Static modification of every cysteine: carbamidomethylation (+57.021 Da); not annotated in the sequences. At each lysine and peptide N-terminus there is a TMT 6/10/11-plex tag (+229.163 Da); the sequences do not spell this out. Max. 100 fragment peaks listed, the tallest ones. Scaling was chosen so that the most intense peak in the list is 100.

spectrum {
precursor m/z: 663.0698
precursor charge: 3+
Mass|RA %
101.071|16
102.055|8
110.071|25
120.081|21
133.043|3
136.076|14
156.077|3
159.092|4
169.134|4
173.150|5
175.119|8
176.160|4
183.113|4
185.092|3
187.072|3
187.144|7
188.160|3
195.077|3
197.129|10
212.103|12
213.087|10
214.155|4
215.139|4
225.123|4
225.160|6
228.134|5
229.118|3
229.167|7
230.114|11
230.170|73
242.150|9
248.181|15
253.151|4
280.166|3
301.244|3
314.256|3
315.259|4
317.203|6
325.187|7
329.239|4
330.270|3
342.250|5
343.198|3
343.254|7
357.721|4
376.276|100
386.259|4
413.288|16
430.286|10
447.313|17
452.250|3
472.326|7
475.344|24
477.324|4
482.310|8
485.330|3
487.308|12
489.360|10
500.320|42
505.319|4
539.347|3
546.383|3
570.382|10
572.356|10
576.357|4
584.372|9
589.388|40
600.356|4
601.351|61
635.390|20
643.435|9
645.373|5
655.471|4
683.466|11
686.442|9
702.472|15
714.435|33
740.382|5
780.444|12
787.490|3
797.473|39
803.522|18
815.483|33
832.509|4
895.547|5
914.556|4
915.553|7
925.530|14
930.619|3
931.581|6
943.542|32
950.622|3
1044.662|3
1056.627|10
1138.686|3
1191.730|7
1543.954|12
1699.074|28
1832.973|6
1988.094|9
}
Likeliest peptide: SIGNLTQLQTLNVK
Conf.: 0.99
Modified residues: only the fixed ones; Elemental formula: C82[13C]8H157N21[15N]2O26; Calculated monoisotopic mass: 1986.1879 Da; Precursor error: -0.2 ppm; Intensity explained: 57%; Source protein: E3 ubiquitin-protein ligase LRSAM1 (LRSAM1, Q6UWE0); Protein positions: 122-135; Measured neutral mass: 1986.188 Da; Residues the ladder does not order: none
Assignments:
m/z 376.28: y1
m/z 230.17: intact tag
m/z 601.35: b4
m/z 589.39: y3
m/z 797.47: b6-H2O
m/z 815.48: b6
m/z 714.44: b5
m/z 943.54: b7
m/z 475.34: y2
m/z 803.52: y5
m/z 101.07: Imm-Q
m/z 702.47: y4
m/z 925.53: b7-H2O
m/z 212.10: internal TQ-H2O
m/z 487.31: b3
m/z 230.11: internal TQ
m/z 430.29: b2
m/z 197.13: internal LT-H2O
m/z 572.36: y3-NH3
m/z 1056.63: b8
m/z 686.44: a5
m/z 242.15: internal QL
m/z 187.14: internal LT-CO
m/z 915.55: a7
m/z 325.19: internal LTQ-H2O
m/z 931.58: y6
m/z 317.20: b1
m/z 228.13: internal NL
m/z 215.14: internal LT
m/z 914.56: y6-NH3
m/z 214.16: internal QL-CO
m/z 343.20: internal LTQ
m/z 787.49: a6
m/z 1044.66: y7

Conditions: organism=Homo sapiens. The protein sample was treated with trypsin for digestion. Tandem mass spectra were obtained on Q Exactive HF-X. Peaks come from MaxQuant's processed lists, in which most multiply charged fragments are given as 1+.